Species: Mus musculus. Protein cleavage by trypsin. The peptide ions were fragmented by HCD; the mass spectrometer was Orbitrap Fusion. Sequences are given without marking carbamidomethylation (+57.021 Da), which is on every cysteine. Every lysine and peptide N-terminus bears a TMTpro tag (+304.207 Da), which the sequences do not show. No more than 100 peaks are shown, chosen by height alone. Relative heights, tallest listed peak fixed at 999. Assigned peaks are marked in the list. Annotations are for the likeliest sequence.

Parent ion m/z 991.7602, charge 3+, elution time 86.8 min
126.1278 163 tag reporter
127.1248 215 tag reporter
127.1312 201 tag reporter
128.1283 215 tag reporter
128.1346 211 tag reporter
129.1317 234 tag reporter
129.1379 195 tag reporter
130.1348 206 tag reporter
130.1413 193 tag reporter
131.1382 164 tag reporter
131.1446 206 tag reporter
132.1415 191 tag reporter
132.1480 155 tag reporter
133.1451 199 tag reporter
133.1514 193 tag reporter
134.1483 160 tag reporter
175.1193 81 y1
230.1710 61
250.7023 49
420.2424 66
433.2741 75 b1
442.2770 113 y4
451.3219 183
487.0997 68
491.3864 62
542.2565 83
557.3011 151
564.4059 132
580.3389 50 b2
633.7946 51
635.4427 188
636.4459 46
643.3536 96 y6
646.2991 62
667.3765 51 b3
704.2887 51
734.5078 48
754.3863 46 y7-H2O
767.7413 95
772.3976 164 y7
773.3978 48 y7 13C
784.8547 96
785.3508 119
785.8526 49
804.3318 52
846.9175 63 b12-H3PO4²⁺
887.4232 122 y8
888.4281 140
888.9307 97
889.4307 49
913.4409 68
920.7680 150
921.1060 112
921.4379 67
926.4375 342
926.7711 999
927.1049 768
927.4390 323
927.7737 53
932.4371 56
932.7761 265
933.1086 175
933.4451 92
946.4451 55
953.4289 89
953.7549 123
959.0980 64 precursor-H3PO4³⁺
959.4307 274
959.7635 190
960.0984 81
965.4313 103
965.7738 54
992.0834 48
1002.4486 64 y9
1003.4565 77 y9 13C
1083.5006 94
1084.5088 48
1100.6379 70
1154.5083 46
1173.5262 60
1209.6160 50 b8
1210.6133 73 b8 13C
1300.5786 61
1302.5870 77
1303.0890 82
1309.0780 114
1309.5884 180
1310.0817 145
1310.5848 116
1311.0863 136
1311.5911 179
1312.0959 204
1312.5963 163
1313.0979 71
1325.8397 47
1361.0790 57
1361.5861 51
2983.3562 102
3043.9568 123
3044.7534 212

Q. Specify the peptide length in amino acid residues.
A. Residues: 22.

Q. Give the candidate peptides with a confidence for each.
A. QFSVQAEDERES[+79.9663]T[+79.9663]DDESNPLGR - confident